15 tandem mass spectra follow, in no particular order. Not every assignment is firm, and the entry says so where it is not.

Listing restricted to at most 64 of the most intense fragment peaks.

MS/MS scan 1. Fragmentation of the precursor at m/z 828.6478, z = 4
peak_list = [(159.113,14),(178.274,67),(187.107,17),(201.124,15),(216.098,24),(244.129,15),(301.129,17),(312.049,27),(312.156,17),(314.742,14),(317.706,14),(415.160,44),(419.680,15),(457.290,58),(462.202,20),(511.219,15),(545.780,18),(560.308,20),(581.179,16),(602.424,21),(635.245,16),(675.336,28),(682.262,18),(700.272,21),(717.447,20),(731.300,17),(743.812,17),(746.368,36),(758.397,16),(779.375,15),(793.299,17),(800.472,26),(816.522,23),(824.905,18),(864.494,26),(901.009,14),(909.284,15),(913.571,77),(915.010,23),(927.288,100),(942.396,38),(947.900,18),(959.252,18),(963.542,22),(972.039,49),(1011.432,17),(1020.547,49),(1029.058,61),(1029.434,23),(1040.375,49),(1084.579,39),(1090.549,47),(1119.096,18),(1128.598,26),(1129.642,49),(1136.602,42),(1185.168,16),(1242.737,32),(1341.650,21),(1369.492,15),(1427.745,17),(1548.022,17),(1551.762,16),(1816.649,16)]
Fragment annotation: y5 602.424 | y6 +D 717.447 | y7 +V 816.522 | y8 +P 913.571 | y8(2+) 457.290 | y10 +SE 1129.642 | y11 +L 1242.737 | y15(2+) 864.494 | y16(2+) +T 915.010 | y17(2+) +N 972.039 | y18(2+) +N 1029.058 | y20(2+) +SQ 1136.602 | b2 +HY 301.129 | b7 927.288 | b8 +L 1040.375 | b11 +SQN 1369.492 | y18-NH3(2+) 1020.547 | y19-NH3(2+) 1084.579 | b6-H3PO4 700.272 | b7-H2O 909.284 | b8-H3PO4 942.396 | b9-H3PO4 1029.434 | b13-H3PO4(2+) 743.812 | int(LS) 201.124 | int(SQ) 216.098 | int(DK) 244.129 | int(PVD) 312.156
ID: HYNES(ph)SELSQNNTEIDKLSEPVDITIKK
Confidence in the match: 85%
Not ruled out: HYNESS(ph)ELSQNNTEIDKLSEPVDITIKK (prob. 15%)
Too few site-determining ions to place the modification firmly.
Neutral mass: 3310.562 Da

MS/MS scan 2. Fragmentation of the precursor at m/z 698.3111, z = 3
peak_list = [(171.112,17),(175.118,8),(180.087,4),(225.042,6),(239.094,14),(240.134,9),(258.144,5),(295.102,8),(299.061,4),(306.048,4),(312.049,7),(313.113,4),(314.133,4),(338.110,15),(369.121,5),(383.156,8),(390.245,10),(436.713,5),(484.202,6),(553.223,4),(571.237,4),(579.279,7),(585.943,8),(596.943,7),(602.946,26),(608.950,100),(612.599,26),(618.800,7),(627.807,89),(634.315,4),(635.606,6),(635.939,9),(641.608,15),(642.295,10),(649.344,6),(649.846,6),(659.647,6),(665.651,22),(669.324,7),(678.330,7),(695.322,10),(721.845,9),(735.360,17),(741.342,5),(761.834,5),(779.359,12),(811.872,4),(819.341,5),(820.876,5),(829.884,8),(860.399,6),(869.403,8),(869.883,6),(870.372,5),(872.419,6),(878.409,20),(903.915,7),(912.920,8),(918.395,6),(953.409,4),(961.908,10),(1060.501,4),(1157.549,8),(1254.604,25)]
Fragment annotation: y1 +R 175.118 | y3 +SK 390.245 | y5 +ED 634.315 | y6 +T 735.360 | y7 +H 872.419 | y7(2+) 436.713 | y9 +ST 1060.501 | y10 +P 1157.549 | y10(2+) 579.279 | y11 +P 1254.604 | y11(2+) 627.807 | y12(2+) +T 678.330 | y13(2+) +S 721.845 | y14(2+) +D 779.359 | y15(2+) +T 829.884 | y16(2+) +P 878.409 | y16(3+) 585.943 | y17(2+) +S(ph) 961.908 | y17(3+) 641.608 | b2 +AV 171.112 | b3 +S(ph) 338.110 | y11-H2O(2+) 618.800 | y12-H2O(2+) 669.324 | y15-H2O(2+) 820.876 | y16-H2O(2+) 869.403 | y17-H3PO4(2+) 912.920 | b3-H3PO4 240.134 | b8-H3PO4 741.342 | precursor-H3PO4(3+) 665.651 | int(PTD) 314.133
ID: AVS(ph)PTDSTPPSTHTEDSKR
Confidence in the match: 70%
Not ruled out: AVSPT(ph)DSTPPSTHTEDSKR (prob. 10%); AVSPTDST(ph)PPSTHTEDSKR (prob. 10%); AVSPTDS(ph)TPPSTHTEDSKR (prob. 5%)
Too few site-determining ions to place the modification firmly.
Neutral mass: 2091.911 Da

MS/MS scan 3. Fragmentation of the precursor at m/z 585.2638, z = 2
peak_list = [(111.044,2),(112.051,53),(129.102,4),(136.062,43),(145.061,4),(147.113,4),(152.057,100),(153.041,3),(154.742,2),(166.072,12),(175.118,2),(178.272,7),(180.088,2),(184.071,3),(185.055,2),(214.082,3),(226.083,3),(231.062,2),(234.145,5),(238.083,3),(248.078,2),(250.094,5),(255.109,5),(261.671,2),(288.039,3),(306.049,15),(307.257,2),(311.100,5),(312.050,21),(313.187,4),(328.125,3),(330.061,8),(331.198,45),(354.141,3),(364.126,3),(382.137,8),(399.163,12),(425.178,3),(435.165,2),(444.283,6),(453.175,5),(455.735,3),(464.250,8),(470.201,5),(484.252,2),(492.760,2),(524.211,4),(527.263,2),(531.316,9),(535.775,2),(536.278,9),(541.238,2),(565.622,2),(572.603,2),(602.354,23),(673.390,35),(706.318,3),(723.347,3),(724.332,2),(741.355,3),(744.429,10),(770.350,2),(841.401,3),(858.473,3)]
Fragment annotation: y1 +K 147.113 | y2 +S 234.145 | y3 +P 331.198 | y4 +L 444.283 | y5 +S 531.316 | y6 +A 602.354 | y7 +A 673.390 | y8 +A 744.429 | y9 +N 858.473 | b2 +SG 145.061 | y1-H2O 129.102 | y3-H2O 313.187 | y10-H3PO4(2+) 464.250 | y11-H3PO4(2+) 492.760 | b3-H3PO4 214.082 | b4-H3PO4 328.125 | b5-H3PO4 399.163 | b6-H3PO4 470.201 | b7-H3PO4 541.238 | b9-H3PO4 741.355 | precursor-H3PO4(2+) 536.278
ID: SGS(ph)NAAASLPSK
Confidence in the match: 98%
Neutral mass: 1168.513 Da

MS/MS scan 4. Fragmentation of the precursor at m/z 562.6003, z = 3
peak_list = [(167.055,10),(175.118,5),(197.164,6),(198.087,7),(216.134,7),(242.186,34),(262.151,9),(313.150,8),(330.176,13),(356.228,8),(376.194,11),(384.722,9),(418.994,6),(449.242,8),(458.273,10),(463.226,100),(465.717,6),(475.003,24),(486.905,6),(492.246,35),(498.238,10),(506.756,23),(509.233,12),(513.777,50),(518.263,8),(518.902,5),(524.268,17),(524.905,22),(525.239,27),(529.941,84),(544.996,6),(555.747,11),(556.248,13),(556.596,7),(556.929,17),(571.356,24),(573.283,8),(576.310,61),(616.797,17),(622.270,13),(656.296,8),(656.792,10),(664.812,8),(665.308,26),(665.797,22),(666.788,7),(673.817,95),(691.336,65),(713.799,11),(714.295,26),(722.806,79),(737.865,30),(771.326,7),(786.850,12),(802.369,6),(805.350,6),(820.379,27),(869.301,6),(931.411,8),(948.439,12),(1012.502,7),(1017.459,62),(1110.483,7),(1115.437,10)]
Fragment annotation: y1 +R 175.118 | y2 +S 262.151 | y3 +N 376.194 | y4 +S 463.226 | y5 +I 576.310 | y6 +D 691.336 | y7 +E 820.379 | y8 +Q 948.439 | y9 +S(ph) 1115.437 | y10(2+) +K 622.270 | y12(2+) +NS 722.806 | y13(2+) +K 786.850 | y13(3+) 524.905 | b2 +LK 242.186 | b3 +N 356.228 | b5 +SK 571.356 | b9 1110.483 | b9(2+) 555.747 | y7-H2O 802.369 | y8-NH3 931.411 | y8-H2O(2+) 465.717 | y9-H3PO4 1017.459 | y9-H3PO4(2+) 509.233 | y10-H3PO4(2+) 573.283 | y11-H3PO4(2+) 616.797 | y12-H3PO4(2+) 673.817 | y12-H2O(2+) 713.799 | y12-NH3(2+) 714.295 | y13-H3PO4(2+) 737.865 | b7-H3PO4(2+) 384.722 | b8-H3PO4(2+) 449.242 | b9-H3PO4 1012.502 | b9-H3PO4(2+) 506.756 | precursor-H3PO4(3+) 529.941 | precursor-H2O(3+) 556.596 | precursor-NH3(3+) 556.929 | int(SK) 216.134 | int(KNS) 330.176 | int(KNSK) 458.273 | y13(3+) M+1 525.239 | b9(2+) M+1 556.248
ID: LKNSKS(ph)QEDISNSR
Confidence in the match: 99%
Neutral mass: 1684.779 Da

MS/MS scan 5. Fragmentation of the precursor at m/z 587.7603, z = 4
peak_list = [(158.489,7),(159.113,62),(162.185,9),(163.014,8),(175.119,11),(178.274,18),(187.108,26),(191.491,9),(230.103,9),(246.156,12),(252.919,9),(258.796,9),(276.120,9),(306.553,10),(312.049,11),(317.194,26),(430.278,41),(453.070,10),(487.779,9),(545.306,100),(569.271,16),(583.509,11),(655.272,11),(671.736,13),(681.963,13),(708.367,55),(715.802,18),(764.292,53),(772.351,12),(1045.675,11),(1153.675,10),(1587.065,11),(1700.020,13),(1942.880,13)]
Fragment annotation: nothing assigned
ID: unidentified
Neutral mass: 2347.012 Da

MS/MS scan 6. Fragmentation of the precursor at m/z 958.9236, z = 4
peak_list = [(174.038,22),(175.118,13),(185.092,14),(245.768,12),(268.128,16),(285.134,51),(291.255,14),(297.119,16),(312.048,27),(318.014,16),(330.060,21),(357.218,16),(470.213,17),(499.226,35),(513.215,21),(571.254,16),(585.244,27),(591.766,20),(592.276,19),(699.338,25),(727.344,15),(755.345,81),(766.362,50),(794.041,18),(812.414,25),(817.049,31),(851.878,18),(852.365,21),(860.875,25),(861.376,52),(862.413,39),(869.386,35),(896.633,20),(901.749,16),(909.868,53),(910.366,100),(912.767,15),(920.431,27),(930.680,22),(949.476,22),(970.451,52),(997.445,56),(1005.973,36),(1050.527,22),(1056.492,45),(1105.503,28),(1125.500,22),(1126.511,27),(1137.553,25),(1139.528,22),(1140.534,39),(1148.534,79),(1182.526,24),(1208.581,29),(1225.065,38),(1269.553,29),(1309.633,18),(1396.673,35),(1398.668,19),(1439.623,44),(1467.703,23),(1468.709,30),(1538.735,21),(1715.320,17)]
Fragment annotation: y7 812.414 | y8 +H 949.476 | y9 +T 1050.527 | y10 +S 1137.553 | y11 +A 1208.581 | y12 +T 1309.633 | y13 +S 1396.673 | y14 +A 1467.703 | y15 +A 1538.735 | y17(2+) +AN 862.413 | y19(2+) +TD 970.451 | y20(2+) +A 1005.973 | y21(2+) +T 1056.492 | y23(2+) +PS 1148.534 | b2 +FH 285.134 | b4 +NA 470.213 | b5 +D 585.244 | b7 +GL 755.345 | b8 +N 869.386 | b9 +Q 997.445 | b9(2+) 499.226 | b10 +Q 1125.500 | b11 +G 1182.526 | b11(2+) 591.766 | b12 +S 1269.553 | y23-H2O(2+) 1139.528 | b8-NH3 852.365 | b14-H3PO4 1439.623 | a7 727.344 | int(PS) 185.092 | b11(2+) M+1 592.276 | b10 M+1 1126.511 | y14 M+1 1468.709
ID: FHNADGLNQQGSST(ph)PSTATDANAASTASTHTNTTTFK
Confidence in the match: 60%
Not ruled out: FHNADGLNQQGSS(ph)TPSTATDANAASTASTHTNTTTFK (prob. 20%); FHNADGLNQQGS(ph)STPSTATDANAASTASTHTNTTTFK (prob. 10%); FHNADGLNQQGSSTPS(ph)TATDANAASTASTHTNTTTFK (prob. 5%)
Too few site-determining ions to place the modification firmly.
Neutral mass: 3831.665 Da

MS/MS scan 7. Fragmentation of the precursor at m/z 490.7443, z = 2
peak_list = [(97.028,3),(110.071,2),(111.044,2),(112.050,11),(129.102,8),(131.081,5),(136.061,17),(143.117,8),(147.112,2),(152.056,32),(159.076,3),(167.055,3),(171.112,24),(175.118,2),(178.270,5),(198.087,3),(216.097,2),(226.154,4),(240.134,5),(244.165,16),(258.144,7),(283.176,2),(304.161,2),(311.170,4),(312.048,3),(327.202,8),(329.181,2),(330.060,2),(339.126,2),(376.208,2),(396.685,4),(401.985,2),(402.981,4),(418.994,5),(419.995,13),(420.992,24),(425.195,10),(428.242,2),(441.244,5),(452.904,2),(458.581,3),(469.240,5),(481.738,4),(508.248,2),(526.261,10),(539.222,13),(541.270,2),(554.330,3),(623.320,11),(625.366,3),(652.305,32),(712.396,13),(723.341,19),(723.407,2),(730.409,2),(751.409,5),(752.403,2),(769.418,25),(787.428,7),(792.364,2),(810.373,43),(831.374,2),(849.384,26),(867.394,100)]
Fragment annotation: y1 +K 147.112 | y2 +P 244.165 | y4 +NT(ph) 539.222 | y5 +L 652.305 | y6 +A 723.341 | y7 +S 810.373 | y8 +G 867.394 | b2 +IG 171.112 | b3 +S 258.144 | b4 +A 329.181 | y1-H2O 129.102 | y2-H2O 226.154 | y3-H3PO4 327.202 | y4-H3PO4 441.244 | y5-H3PO4 554.330 | y6-H3PO4 625.366 | y7-H3PO4 712.396 | y7-H2O 792.364 | y7-H2O(2+) 396.685 | y8-H3PO4 769.418 | y8-H2O 849.384 | b3-H2O 240.134 | b4-H2O 311.170 | a2 143.117 | precursor-H2O(2+) 481.738 | int(SA-CO) 131.081 | int(SA) 159.076 | int(GSA-H2O) 198.087 | int(GSA) 216.097
ID: IGSALNT(ph)PK
Confidence in the match: 99%
Neutral mass: 979.474 Da

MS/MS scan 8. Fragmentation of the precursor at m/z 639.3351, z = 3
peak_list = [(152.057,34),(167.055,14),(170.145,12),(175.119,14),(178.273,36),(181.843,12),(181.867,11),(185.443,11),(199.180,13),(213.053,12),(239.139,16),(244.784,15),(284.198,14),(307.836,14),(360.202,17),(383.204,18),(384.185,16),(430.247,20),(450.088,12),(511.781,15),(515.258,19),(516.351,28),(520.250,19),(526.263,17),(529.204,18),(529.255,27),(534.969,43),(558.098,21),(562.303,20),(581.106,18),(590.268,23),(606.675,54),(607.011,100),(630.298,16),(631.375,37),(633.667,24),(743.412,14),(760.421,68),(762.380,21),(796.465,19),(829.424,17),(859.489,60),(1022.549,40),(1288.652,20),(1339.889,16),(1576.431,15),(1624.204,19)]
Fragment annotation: nothing assigned
ID: no peptide assigned
Neutral mass: 1914.983 Da

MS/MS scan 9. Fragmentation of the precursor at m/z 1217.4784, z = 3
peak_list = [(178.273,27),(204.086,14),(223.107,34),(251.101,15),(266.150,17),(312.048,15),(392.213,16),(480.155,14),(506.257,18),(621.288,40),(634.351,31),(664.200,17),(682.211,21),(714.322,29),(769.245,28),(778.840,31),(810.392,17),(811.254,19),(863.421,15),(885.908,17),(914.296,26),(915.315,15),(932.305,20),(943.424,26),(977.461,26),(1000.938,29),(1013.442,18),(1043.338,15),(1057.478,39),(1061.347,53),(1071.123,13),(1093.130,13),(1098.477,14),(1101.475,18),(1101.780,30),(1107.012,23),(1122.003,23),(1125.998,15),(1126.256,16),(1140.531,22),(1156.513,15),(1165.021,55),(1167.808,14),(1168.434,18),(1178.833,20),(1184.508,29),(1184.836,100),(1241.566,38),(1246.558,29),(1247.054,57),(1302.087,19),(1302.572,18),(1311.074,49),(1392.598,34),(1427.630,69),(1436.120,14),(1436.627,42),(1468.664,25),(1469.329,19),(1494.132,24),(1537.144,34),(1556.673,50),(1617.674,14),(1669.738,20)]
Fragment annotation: y4 392.213 | y5 +N 506.257 | y6 +K 634.351 | y8 +ND 863.421 | y9 +N 977.461 | y10 +Y 1140.531 | y11 +T 1241.566 | y11(2+) 621.288 | y13 +GE 1427.630 | y13(2+) 714.322 | y14 +E 1556.673 | y14(2+) 778.840 | y15 +I 1669.738 | y16(2+) +T 885.908 | y17(2+) +D 943.424 | y18(2+) +D 1000.938 | y19(2+) +I 1057.478 | y21(2+) +SQ 1165.021 | y22(2+) +Y 1246.558 | y23(2+) +E 1311.074 | y24(2+) +Y 1392.598 | y25(2+) +S 1436.120 | y27(2+) +SD 1537.144 | b2 +SY 251.101 | y21-NH3(2+) 1156.513 | y23-H2O(2+) 1302.087 | y23-NH3(2+) 1302.572 | b4-H3PO4 480.155 | b6-H3PO4 682.211 | b7-H3PO4 769.245 | b8-H3PO4 932.305 | b9-H3PO4 1061.347 | a2 223.107 | precursor-H3PO4(3+) 1184.836 | y22(2+) M+1 1247.054 | y25(2+) M+1 1436.627
ID: SYS(ph)C(cam)SDSYEYSQIDDTIEGETYNNDKNSTGK
Confidence in the match: 65%
Not ruled out: S(ph)YSC(cam)SDSYEYSQIDDTIEGETYNNDKNSTGK (prob. 20%); SYSC(cam)S(ph)DSYEYSQIDDTIEGETYNNDKNSTGK (prob. 15%)
Too few site-determining ions to place the modification firmly.
Neutral mass: 3649.413 Da

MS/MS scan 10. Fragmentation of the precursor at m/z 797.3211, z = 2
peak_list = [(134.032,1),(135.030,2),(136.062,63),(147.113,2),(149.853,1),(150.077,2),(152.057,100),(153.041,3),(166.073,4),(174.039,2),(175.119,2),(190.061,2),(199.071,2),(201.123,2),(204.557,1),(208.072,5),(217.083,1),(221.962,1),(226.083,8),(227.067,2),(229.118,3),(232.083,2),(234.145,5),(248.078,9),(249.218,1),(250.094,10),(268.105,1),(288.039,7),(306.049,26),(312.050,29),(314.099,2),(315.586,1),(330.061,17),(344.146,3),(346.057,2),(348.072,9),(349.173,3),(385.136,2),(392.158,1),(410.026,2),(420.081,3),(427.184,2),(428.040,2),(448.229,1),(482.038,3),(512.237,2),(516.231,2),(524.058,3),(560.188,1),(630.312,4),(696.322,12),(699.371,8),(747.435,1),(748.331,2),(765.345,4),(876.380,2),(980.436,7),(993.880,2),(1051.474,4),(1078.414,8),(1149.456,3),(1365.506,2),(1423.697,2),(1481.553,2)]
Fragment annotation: y1 +K 147.113 | y2 +S 234.145 | y3 +D 349.173 | y4 +Y 512.237 | y6 +PS 696.322 | y9 +SQS(ph) 1078.414 | y10 +A 1149.456 | b2 +ID 229.118 | b3 +D 344.146 | b5 +TA 516.231 | y7-H3PO4 765.345 | y9-H3PO4 980.436 | y10-H3PO4 1051.474 | b4-H2O 427.184 | a2 201.123 | precursor-H3PO4(2+) 748.331
ID: IDDTASQS(ph)PSYDSK
Confidence in the match: 95%
Neutral mass: 1592.628 Da

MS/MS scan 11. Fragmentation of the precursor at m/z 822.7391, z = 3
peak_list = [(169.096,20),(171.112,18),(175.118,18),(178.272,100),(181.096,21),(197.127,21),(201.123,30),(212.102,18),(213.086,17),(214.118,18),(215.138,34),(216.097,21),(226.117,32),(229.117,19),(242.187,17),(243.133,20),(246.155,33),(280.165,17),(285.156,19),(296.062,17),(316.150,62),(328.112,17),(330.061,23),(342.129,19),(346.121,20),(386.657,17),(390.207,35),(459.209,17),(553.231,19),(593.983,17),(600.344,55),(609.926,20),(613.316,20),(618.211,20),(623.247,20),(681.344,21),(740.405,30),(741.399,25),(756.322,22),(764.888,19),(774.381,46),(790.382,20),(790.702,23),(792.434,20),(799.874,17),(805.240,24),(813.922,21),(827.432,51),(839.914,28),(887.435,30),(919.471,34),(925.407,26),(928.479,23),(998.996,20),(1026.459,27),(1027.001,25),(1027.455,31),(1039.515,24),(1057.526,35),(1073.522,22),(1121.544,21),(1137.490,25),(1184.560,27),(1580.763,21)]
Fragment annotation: y1 +R 175.118 | y2 +A 246.155 | y4 +GS 390.207 | y6 +PI 600.344 | y9 +SAS(ph) 925.407 | y10 +T 1026.459 | y15(2+) 790.382 | b3 +SDI 316.150 | b8 887.435 | y8-H3PO4 740.405 | y9-H3PO4 827.432 | y10-H3PO4 928.479 | y11-H3PO4 1057.526 | y11-H2O 1137.490 | y15-H3PO4(2+) 741.399 | int(GSA) 216.097 | int(DTE-H2O) 328.112 | int(DTE) 346.121 | int(IDTE) 459.209 | y10 M+1 1027.455
ID: SDIIDTELPTIIETSAS(ph)PIGSAR
Confidence in the match: 98%
Neutral mass: 2465.195 Da

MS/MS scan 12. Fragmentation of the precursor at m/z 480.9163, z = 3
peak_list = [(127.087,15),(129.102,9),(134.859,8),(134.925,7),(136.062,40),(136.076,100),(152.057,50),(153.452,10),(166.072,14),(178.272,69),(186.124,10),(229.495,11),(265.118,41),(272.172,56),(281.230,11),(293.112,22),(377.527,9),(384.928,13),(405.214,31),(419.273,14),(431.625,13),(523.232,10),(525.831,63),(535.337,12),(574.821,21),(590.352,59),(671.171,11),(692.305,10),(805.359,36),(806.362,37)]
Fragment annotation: nothing assigned
ID: no confident match
Neutral mass: 1439.727 Da

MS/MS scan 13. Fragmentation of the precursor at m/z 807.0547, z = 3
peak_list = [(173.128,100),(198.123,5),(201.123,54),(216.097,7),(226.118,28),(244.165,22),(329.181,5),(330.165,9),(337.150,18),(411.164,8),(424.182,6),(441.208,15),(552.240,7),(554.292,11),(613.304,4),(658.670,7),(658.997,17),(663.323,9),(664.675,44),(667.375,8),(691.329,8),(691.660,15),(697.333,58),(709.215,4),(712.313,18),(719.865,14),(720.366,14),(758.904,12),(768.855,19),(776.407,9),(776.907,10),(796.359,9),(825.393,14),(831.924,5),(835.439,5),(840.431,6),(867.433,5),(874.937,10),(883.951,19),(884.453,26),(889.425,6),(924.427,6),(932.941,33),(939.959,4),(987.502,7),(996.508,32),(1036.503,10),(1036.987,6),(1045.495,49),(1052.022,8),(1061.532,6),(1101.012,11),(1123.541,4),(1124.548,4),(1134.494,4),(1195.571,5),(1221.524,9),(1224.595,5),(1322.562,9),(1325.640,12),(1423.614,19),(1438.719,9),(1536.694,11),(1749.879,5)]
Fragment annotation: y2 +PK 244.165 | y3 +S(ph) 411.164 | y7 796.359 | y10 +SNH 1134.494 | y11 +S 1221.524 | y12 +T 1322.562 | y13 +T 1423.614 | y13(2+) 712.313 | y14 +I 1536.694 | y14(2+) 768.855 | y15(2+) +I 825.393 | y16(2+) +Q 889.425 | y17(2+) +S 932.941 | y19(2+) +PQ 1045.495 | y19(3+) 697.333 | b2 +SI 201.123 | b3 +E 330.165 | y8-H3PO4 835.439 | y11-H3PO4 1123.541 | y12-H3PO4 1224.595 | y13-H3PO4 1325.640 | y13-H3PO4(2+) 663.323 | y14-H3PO4 1438.719 | y14-H3PO4(2+) 719.865 | y15-H3PO4(2+) 776.407 | y16-H3PO4(2+) 840.431 | y17-H3PO4(2+) 883.951 | y17-NH3(2+) 924.427 | y19-NH3(2+) 1036.987 | y20-H2O(2+) 1101.012 | a2 173.128 | int(PQ-CO) 198.123 | int(QS) 216.097 | int(PQ) 226.118 | int(SQI) 329.181 | int(PQSQ) 441.208 | int(PQSQI) 554.292 | int(PQSQII) 667.375 | y14-H3PO4(2+) M+1 720.366 | y15-H3PO4(2+) M+1 776.907 | y17-H3PO4(2+) M+1 884.453 | y11-H3PO4 M+1 1124.548
ID: SIEPQSQIITTSSNHSNALS(ph)PK
Confidence in the match: 98%
Neutral mass: 2418.142 Da

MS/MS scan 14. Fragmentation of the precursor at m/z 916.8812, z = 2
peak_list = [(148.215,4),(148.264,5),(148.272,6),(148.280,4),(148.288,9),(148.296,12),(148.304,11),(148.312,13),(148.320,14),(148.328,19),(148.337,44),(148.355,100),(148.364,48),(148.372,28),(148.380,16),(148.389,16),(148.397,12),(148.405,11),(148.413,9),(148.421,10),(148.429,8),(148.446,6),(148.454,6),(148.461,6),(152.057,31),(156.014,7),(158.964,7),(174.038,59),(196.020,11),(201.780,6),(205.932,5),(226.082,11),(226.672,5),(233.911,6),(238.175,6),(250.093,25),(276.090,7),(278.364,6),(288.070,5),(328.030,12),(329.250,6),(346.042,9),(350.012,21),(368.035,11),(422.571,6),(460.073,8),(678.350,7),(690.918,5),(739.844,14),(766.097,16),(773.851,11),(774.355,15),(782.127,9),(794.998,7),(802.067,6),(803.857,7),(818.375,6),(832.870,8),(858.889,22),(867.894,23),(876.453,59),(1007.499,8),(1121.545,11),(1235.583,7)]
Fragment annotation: nothing assigned
ID: not identified
Neutral mass: 1831.748 Da

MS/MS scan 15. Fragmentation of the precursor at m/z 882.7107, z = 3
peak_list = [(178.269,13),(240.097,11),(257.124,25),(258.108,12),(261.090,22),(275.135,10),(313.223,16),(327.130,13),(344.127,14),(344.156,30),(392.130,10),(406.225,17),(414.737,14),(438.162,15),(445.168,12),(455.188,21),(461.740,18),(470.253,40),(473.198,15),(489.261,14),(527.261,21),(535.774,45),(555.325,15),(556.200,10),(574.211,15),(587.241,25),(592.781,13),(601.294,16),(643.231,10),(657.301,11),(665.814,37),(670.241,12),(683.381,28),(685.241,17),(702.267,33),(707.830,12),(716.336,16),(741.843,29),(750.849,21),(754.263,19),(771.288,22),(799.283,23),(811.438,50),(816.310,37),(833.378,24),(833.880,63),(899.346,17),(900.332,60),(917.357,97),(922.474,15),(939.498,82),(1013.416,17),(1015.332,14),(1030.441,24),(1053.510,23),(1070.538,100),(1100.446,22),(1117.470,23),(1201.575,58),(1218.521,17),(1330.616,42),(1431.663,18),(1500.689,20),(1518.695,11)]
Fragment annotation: y2 +QQ 275.135 | y8 1015.332 | b3 +KLA 313.223 | b5 +NQ 555.325 | b6 +Q 683.381 | b7 +Q 811.438 | b7(2+) 406.225 | b8 +Q 939.498 | b8(2+) 470.253 | b9 +M 1070.538 | b9(2+) 535.774 | b10 +M 1201.575 | b10(2+) 601.294 | b11 +E 1330.616 | b11(2+) 665.814 | b12 +T 1431.663 | b12(2+) 716.336 | b13 +S 1518.695 | y2-H2O 257.124 | y2-NH3 258.108 | y3-H3PO4 344.156 | y4-H3PO4 473.198 | y5-H3PO4 587.241 | y6-H3PO4 702.267 | y7-H3PO4 816.310 | y8-H3PO4 917.357 | y9-H3PO4 1030.441 | y10-H3PO4 1117.470 | y11-H3PO4 1218.521 | b8-NH3 922.474 | b8-NH3(2+) 461.740 | b9-NH3 1053.510 | b9-NH3(2+) 527.261 | b10-NH3(2+) 592.781 | b11-NH3(2+) 657.301 | b12-NH3(2+) 707.830 | b13-H2O 1500.689 | b13-H2O(2+) 750.849 | int(ME) 261.090 | int(MME) 392.130 | int(TNDN) 445.168
ID: KLANQQQQMMETSITNDNES(ph)QQ
Confidence in the match: 98%
Neutral mass: 2645.110 Da

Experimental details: Species listed for the study: Saccharomyces cerevisiae and Homo sapiens. The instrument used was Orbitrap Fusion Lumos.